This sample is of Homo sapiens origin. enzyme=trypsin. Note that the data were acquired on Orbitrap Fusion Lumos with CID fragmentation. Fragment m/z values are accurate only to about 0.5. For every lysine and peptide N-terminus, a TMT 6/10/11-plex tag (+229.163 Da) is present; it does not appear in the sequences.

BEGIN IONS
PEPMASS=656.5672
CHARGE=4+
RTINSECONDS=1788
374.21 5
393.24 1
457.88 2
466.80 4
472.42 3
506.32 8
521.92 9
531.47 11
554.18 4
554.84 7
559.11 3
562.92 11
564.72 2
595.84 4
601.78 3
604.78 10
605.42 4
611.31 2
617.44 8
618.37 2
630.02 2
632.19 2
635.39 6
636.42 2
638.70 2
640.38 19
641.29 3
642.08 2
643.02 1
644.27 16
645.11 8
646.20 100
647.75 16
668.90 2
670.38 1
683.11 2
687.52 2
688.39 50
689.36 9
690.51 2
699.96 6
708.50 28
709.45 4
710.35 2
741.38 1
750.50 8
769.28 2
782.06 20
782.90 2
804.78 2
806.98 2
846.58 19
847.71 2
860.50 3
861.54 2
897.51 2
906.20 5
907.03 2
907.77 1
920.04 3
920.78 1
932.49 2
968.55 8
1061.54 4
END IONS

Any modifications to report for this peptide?
Yes - oxidation on M6.

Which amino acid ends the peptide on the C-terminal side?
Arginine (R)

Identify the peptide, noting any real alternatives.
ELSEPM(+15.99)EFQYLPDTDDRHR
Estimated confidence: confident, 99%

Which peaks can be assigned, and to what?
{"y9^2+": 562.92, "y10^2+": 644.27, "y11^2+": 708.50, "y12^2+": 782.06, "y12^3+": 521.92, "y14^2+": 920.04, "y15^2+": 968.55, "y15^3+": 646.20, "b2": 472.42, "b4": 688.39, "b7": 1061.54, "b8^2+": 604.78, "b10^2+": 750.50, "b11^2+": 806.98, "a3 or b7^2+": 531.47, "y13^2+ or b12-H2O^2+": 846.58, "b4 isotope": 689.36}

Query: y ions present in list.
y9, y10, y11, y12, y14 and y15.

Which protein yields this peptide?
Transcription factor p65 (RELA, Q04206), residues 279 to 297.

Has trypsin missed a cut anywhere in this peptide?
After R17; 1 in total.